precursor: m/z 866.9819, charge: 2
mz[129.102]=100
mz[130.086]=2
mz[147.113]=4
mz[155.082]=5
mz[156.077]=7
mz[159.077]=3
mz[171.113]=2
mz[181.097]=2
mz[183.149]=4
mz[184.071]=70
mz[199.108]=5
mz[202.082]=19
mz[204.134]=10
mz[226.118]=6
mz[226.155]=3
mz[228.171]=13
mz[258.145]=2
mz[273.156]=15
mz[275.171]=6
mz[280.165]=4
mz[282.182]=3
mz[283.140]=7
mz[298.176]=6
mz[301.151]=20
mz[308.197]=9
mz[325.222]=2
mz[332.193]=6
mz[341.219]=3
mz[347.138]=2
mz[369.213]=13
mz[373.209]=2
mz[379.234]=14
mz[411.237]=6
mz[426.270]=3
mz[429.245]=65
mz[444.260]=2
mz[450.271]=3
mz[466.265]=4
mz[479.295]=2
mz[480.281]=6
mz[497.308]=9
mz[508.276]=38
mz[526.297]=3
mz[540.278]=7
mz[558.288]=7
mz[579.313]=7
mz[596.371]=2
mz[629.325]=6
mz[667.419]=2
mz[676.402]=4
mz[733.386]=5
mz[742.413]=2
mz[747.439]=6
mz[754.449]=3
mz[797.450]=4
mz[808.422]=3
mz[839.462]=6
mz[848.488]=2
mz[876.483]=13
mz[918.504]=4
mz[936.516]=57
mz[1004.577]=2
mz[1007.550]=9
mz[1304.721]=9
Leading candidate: [+43.0058]-SAVKPTVAPPLAEPGAGK
Chance of being right: 99%
Formula: C77H129N21O24
Intensity explained: 86%
Bond coverage: 15 of 17
Species: Homo sapiens
Order taken from the database: S1-A2, T6-V7
Ions assigned:
129.10  y1-18
184.07  b2-18
429.25  b4
936.52  y10
508.28  int PPLAE
301.15  b3
202.08  b2
273.16  a3
379.23  int APPL
369.21  int PTVA
228.17  int VK
204.13  y2
1304.72  b13
1007.55  y11
308.20  int PPL
558.29  y6
540.28  y6-18
283.14  b3-18
839.46  y9
298.18  int PTV
226.12  int PGA
629.33  y7
275.17  y3
332.19  y4
411.24  b4-18
199.11  int PT
155.08  int PG
466.27  int PTVAP
280.17  int PTV-18
918.50  y10-18
797.45  b8
147.11  y1
282.18  int PLA
226.16  int KP
526.30  b5
426.27  int VKPT
181.10  int PT-18
258.15  y3-17
171.11  int AV
130.09  y1-17
325.22  int VKP
742.41  y8

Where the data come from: Biological source: Homo sapiens. The sample: clinical group: histologically normal; time: adult; material: CD4+ T cells; extract: basic reversed-phase peptide fractionation; method: basic reversed-phase fractionation, LTQ Orbitrap Velos; fraction: 05. Fragmentation method: HCD.